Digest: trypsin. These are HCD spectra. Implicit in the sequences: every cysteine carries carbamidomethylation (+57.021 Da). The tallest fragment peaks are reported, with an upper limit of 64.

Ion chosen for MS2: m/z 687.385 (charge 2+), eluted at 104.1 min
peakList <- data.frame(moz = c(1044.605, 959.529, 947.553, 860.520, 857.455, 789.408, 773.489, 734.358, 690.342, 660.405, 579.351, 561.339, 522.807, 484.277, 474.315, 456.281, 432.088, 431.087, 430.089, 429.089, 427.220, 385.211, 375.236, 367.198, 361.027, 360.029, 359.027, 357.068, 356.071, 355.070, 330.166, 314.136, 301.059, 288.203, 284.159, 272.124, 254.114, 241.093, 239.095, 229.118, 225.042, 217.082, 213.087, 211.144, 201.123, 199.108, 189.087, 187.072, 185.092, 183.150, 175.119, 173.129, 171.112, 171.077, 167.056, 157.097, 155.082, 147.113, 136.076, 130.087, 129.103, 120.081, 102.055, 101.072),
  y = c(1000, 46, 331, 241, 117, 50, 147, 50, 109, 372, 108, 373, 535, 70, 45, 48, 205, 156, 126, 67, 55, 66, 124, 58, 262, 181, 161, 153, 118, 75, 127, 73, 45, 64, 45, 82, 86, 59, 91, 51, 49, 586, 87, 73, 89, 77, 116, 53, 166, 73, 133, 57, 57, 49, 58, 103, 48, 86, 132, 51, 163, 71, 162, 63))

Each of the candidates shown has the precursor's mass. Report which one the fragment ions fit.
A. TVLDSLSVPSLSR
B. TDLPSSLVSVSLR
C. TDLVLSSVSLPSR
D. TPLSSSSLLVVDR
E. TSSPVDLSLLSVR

TDLPSSLVSVSLR, labeled B. The number of matched b and y ions is 3 for A, 14 for B, 6 for C, 2 for D and 2 for E.

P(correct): 99%
Labelled peaks:
internal-PS-28: 157.10
internal-SL-28: 173.13
y1: 175.12
internal-LP-28: 183.15
internal-PS: 185.09
a2: 189.09
internal-SL: 201.12
internal-LP: 211.14
b2: 217.08
internal-DL: 229.12
internal-PSS-18: 254.11
internal-PSS: 272.12
y2: 288.20
b3: 330.17
y3: 375.24
internal-LPSS: 385.21
b4: 427.22
internal-PSSLV: 484.28
y10^2: 522.81
y5: 561.34
y11^2: 579.35
y6: 660.41
y7: 773.49
y8: 860.52
y9: 947.55
y10: 1044.61